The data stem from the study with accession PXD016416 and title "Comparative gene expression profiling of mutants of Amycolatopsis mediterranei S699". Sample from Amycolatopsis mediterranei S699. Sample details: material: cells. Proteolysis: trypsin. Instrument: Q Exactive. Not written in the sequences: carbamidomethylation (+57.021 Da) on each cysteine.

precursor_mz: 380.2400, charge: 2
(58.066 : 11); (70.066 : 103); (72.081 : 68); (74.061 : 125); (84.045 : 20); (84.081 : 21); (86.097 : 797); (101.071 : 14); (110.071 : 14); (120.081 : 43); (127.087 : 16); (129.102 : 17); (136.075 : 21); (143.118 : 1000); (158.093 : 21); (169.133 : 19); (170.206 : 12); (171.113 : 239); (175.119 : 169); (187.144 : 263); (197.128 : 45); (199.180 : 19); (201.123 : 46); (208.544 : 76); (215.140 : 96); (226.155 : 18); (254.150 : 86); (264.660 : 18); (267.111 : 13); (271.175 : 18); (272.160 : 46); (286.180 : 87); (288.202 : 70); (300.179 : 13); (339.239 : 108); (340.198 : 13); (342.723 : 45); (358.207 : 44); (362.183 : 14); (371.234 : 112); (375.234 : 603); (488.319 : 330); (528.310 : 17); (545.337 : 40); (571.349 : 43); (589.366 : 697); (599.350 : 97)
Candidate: GLTLSLR 0.98
PTMs: none
Chemical formula: C33H62N10O10
Monoisotopic mass: 758.4650 Da
Matched intensity: 85%
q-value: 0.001
Taxon: Amycolatopsis mediterranei
Measured neutral mass: 758.465 Da
Fragment annotation:
175.12 → y1
288.20 → y2
375.23 → y3
488.32 → y4
589.37 → y5
171.11 → b2
272.16 → b3
158.09 → y1-NH3
271.18 → y2-NH3
358.21 → y3-NH3
286.18 → y5-H2O^2+
342.72 → y6-H2O^2+
254.15 → b3-H2O
143.12 → a2
371.23 → precursor-H2O^2+
187.14 → internal LT-CO
197.13 → internal LT-H2O
201.12 → internal LS
215.14 → internal LT
74.06 → T immonium
86.10 → L/I immonium